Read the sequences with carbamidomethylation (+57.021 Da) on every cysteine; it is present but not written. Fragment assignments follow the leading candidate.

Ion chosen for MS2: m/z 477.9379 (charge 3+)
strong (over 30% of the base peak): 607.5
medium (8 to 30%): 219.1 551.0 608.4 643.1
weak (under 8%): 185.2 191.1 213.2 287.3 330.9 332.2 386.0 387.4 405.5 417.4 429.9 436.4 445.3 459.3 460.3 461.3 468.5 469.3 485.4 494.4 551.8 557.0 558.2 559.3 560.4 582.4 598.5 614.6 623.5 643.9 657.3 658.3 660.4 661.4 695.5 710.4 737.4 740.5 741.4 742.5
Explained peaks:
ion	m/z
y5	582.4
y7 2+ +YI	429.9
y8 2+ +E	494.4
y9 2+ +L	551.0
y10 2+ +L	607.5
y11 2+ +A	643.1
b2 +FA	219.1
b3 +L	332.2
a2	191.1
Putative peptide: FALLEYIGQIHK
Confidence: firm
Formula: C69H106N16O17
Theoretical neutral mass: 1430.7922 Da
Precursor error: -0.2 ppm
Explained intensity: 67%
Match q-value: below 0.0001

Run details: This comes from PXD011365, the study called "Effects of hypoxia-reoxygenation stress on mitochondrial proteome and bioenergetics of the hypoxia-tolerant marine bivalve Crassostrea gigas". Sample from Magallana gigas. Conditions of this sample: material: gill mitochondria; extract: phosphoprotein-enriched mitochondrial proteins. Proteins were proteolysed with trypsin. Fragment tolerance: 0.5 m/z.